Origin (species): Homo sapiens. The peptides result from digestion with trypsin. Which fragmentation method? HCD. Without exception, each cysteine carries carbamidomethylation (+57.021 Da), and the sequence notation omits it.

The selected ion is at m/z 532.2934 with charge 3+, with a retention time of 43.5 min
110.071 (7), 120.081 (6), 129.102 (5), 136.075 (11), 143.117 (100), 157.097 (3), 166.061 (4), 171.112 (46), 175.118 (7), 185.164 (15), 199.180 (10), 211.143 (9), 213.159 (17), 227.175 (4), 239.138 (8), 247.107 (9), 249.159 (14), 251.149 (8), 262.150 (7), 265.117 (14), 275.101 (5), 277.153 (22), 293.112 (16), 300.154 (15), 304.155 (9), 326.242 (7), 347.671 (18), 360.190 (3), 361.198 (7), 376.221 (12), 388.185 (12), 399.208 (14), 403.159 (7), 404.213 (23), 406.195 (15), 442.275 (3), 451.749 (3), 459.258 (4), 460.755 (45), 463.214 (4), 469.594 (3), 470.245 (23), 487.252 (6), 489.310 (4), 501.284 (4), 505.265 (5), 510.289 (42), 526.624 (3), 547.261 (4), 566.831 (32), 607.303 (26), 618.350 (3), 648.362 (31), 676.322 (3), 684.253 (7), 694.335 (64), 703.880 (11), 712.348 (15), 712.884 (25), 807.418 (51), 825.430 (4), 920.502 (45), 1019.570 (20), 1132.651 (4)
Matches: {"GLQ(deam)YLVLLSHAHSR": 0.99}
Formula: C72H115N21O20
Monoisotopic mass: 1593.8627 Da
Precursor mass error: -2.7 ppm
Bonds covered: 12 of 13
Protein match: Zinc finger protein 692 (ZNF692, Q9BU19)
Protein positions: 79-92
Taxon: Homo sapiens
Neutral mass: 1593.858 Da
Stretches of unproven order: G1-L2
Fragment annotation: 110.071 immonium H, 136.075 immonium Y, 143.117 a2, 171.112 b2, 175.118 y1, 185.164 LV-CO internal, 199.180 LL-CO internal, 213.159 LV internal, 227.175 LL internal, 249.159 YL-CO internal, 262.150 y2, 265.117 Q(deam)Y-CO internal, 277.153 YL internal, 293.112 Q(deam)Y internal, 300.154 b3, 304.155 y5^2+, 326.242 LVL internal, 347.671 y6^2+, 376.221 YLV internal, 399.208 y3, 404.213 y7^2+, 406.195 LQ(deam)Y internal, 451.749 y8-H2O^2+, 460.755 y8^2+, 463.214 b4, 470.245 y4, 501.284 y9-H2O^2+, 505.265 Q(deam)YLV internal, 510.289 y9^2+, 566.831 y10^2+, 607.303 y5, 648.362 y11^2+, 676.322 y6-H2O, 694.335 y6, 703.880 y12-H2O^2+, 712.884 y12^2+, 807.418 y7, 920.502 y8, 1019.570 y9, 1132.651 y10